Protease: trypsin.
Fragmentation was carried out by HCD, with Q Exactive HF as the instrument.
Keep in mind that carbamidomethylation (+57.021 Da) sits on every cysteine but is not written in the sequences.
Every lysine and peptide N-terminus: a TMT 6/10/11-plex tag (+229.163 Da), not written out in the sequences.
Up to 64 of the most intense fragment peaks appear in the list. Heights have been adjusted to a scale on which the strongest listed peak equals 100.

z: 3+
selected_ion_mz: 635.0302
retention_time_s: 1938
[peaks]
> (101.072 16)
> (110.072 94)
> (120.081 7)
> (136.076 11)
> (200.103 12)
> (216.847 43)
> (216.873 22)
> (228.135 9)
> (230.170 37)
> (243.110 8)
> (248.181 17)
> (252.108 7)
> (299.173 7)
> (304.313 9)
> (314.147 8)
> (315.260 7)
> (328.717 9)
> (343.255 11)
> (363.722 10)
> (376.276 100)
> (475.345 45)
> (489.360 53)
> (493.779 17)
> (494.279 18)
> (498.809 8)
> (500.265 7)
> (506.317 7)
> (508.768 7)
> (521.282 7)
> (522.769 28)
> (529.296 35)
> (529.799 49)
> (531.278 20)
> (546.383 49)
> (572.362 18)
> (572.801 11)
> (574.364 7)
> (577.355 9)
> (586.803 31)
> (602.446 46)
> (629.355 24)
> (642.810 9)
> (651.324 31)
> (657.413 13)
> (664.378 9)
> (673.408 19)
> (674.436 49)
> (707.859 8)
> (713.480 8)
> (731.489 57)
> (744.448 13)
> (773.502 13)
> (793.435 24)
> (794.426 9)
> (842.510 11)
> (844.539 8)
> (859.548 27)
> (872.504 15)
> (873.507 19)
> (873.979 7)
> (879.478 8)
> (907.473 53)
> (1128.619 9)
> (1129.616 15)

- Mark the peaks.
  {"101.072": "imm. Q", "110.072": "imm. H", "136.076": "imm. Y", "230.170": "intact tag", "252.108": "int NH", "315.260": "a1", "343.255": "b1", "376.276": "y1", "489.360": "y2", "498.809": "y6(2+)", "506.317": "b2", "522.769": "b7(2+)", "577.355": "b3", "586.803": "b8(2+)", "602.446": "y3", "629.355": "parent-NH3(3+)", "642.810": "b9-NH3(2+)", "651.324": "b9(2+)", "707.859": "b10(2+)", "713.480": "y4-H2O", "731.489": "y4", "793.435": "b5", "842.510": "y5-NH3", "859.548": "y5", "879.478": "a6", "907.473": "b6"}

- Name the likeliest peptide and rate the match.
  1) LYASENHQEILK | high, 99%
Probable co-eluting peptide: QTITAQNAAVQAVK/3 at m/z 634.38, with y2 475.345, y3 546.383, b3 572.362, b4 673.408, b5 744.448, b6 872.504, b9 1128.619